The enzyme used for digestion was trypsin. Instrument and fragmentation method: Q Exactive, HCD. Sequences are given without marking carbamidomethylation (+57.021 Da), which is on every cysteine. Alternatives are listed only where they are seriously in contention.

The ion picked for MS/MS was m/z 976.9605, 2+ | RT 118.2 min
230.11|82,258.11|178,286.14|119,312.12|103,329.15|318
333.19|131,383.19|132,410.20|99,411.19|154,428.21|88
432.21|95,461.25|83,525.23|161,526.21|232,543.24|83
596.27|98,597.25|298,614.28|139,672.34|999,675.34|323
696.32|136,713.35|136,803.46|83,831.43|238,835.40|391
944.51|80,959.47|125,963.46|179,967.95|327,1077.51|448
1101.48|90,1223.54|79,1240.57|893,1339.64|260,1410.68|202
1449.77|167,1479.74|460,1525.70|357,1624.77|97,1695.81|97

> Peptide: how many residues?
Length: 18 residues.

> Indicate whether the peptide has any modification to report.
No modifications to list.

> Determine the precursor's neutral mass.
Result 1951.906 Da; calc: (m/z − 1.00728) × 2.

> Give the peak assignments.
y3 (333.19) | y5 (461.25) | y7 (672.34) | y8 (835.40) | y9 (963.46) | y10 (1077.51) | y11 (1240.57) | y12 (1339.64) | y13 (1410.68) | y14 (1525.70) | y15 (1624.77) | y16 (1695.81) | b2 (258.11) | b3 (329.15) | b4 (428.21) | b5 (543.24) | b6 (614.28) | b7 (713.35) | y11-17 (1223.54) | b3-17 (312.12) | b4-18 (410.20) | b4-17 (411.19) | b5-18 (525.23) | b5-17 (526.21) | b6-18 (596.27) | b6-17 (597.25) | b7-17 (696.32) | b10-17 (1101.48) | a2 (230.11) | p-18^2+ (967.95) | internal AVD (286.14)

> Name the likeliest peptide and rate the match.
QEAVDAVYNQYPNGATGR
Match probability: 0.99

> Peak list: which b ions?
b2, b3, b4, b5, b6 and b7.